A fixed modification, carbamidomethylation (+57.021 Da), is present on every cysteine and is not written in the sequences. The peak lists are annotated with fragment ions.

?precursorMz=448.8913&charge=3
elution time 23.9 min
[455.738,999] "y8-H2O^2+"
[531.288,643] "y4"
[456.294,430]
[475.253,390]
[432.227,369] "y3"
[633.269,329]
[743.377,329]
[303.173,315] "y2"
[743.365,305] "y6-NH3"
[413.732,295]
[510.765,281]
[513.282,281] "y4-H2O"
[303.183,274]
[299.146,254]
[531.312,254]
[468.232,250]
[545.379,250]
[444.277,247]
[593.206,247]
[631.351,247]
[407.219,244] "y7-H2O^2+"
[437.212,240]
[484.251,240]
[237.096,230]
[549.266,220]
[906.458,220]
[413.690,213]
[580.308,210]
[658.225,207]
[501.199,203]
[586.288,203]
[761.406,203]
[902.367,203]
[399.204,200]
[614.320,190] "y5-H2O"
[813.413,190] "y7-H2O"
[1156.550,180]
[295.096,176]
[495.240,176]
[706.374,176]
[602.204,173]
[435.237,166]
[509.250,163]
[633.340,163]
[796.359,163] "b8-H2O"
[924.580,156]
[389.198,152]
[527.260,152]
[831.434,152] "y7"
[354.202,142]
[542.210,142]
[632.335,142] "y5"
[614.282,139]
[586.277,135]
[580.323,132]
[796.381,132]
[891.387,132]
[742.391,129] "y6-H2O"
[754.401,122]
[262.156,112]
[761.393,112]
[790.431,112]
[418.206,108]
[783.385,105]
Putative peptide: AMVDPAQTVEQR [fairly high, 90%]
PTMs: none
Calculated monoisotopic mass: 1343.6503 Da
Precursor mass error: +1.3 ppm
Bonds covered: 5 of 11
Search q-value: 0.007
Protein match: Carnitine O-palmitoyltransferase 1, liver isoform (CPT1A, P50416)
Organism: Homo sapiens
Residues the ladder does not order: A1-P5, A6-Q7, Q11-R12

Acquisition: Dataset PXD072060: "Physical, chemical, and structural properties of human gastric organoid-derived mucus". The study covers Homo sapiens and Sus scrofa domesticus. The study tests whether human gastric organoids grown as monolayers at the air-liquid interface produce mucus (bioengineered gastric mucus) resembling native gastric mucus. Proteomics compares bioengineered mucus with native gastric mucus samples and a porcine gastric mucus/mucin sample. Protease used: trypsin. MS instrument: Bruker Daltonics timsTOF series.